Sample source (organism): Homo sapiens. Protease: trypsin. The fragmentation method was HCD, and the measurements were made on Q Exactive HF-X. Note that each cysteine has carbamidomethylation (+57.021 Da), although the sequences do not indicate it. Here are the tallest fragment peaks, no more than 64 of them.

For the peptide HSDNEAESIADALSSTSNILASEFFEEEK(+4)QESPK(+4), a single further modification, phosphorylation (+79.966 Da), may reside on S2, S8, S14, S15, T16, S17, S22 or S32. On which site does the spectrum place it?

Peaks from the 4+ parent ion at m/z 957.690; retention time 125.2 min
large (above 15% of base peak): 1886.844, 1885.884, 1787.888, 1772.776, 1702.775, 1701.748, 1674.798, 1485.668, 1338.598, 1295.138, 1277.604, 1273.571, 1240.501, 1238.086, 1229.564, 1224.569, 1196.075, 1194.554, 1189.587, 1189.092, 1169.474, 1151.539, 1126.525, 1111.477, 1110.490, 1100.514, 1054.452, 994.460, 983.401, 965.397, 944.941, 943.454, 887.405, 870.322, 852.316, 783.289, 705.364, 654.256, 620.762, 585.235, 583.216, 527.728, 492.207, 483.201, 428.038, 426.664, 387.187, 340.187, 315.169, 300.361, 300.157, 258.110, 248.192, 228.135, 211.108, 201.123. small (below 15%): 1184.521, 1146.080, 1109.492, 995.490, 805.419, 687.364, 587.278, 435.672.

The site that agrees with y10 at 1338.598 and y11 at 1485.668 is S32 and not S22. The site that agrees with y15²⁺ at 943.454, y13 at 1701.748 and y14 at 1772.776 is S32 and not S17. A modification at S32 accounts for y15²⁺ at 943.454, y18²⁺ at 1100.514 and y13 at 1701.748, whereas one at T16 does not. Modified at S32: HSDNEAESIADALSSTSNILASEFFEEEK(+4)QES(ph)PK(+4).

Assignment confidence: 98%
Annotation: 248.192 y2, 1338.598 y10, 1485.668 y11, 1701.748 y13, 1772.776 y14, 1885.884 y15, 943.454 y15²⁺, 1100.514 y18²⁺, 1194.554 y20²⁺, 1238.086 y21²⁺, 583.216 b5, 654.256 b6, 783.289 b7, 870.322 b8, 435.672 b8²⁺, 983.401 b9, 492.207 b9²⁺, 1054.452 b10, 527.728 b10²⁺, 1169.474 b11, 585.235 b11²⁺, 1240.501 b12, 620.762 b12²⁺, 587.278 y9-H2O²⁺, 1674.798 y14-H3PO4, 1787.888 y15-H3PO4, 1189.092 y21-H3PO4²⁺, 1229.564 y21-NH3²⁺, 852.316 b8-H2O, 426.664 b8-H2O²⁺, 965.397 b9-H2O, 483.201 b9-H2O²⁺, 201.123 int(SI), 228.135 int(NI), 258.110 int(QE), 300.157 int(IAD), 315.169 int(SNI), 387.187 int(SIAD), 1189.587 y21-H3PO4²⁺ M+1